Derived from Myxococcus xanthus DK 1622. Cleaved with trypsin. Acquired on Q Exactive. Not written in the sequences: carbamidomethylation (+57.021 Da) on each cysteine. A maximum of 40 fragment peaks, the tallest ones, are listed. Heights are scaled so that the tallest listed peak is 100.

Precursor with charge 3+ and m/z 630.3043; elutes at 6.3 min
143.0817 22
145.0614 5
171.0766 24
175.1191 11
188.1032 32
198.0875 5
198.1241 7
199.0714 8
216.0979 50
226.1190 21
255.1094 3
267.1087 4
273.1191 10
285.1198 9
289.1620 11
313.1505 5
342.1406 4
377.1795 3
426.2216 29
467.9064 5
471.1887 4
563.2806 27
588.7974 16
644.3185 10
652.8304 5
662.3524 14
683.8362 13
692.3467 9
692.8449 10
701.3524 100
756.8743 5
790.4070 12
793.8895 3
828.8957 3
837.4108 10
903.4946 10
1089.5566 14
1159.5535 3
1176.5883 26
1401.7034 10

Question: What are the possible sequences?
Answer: NTSGQPQSGELQVHHNR
Confidence: 99%

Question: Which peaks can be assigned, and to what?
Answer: 145.0614 -> SG internal | 175.1191 -> y1 | 188.1032 -> a2 | 198.0875 -> b2-H2O | 198.1241 -> QP-CO internal | 199.0714 -> b2-NH3 | 216.0979 -> b2 | 226.1190 -> QP internal | 255.1094 -> SGQ-H2O internal | 273.1191 -> SGQ internal | 285.1198 -> b3-H2O | 289.1620 -> y2 | 313.1505 -> PQS internal | 342.1406 -> b4-H2O | 426.2216 -> y3 | 471.1887 -> b5-NH3 | 563.2806 -> y4 | 588.7974 -> y10^2 | 644.3185 -> y11-NH3^2 | 652.8304 -> y11^2 | 662.3524 -> y5 | 692.3467 -> y12-H2O^2 | 692.8449 -> y12-NH3^2 | 701.3524 -> y12^2 | 756.8743 -> y13-NH3^2 | 790.4070 -> y6 | 793.8895 -> y14^2 | 828.8957 -> y15-NH3^2 | 837.4108 -> y15^2 | 903.4946 -> y7 | 1089.5566 -> y9 | 1159.5535 -> y10-NH3 | 1176.5883 -> y10 | 1401.7034 -> y12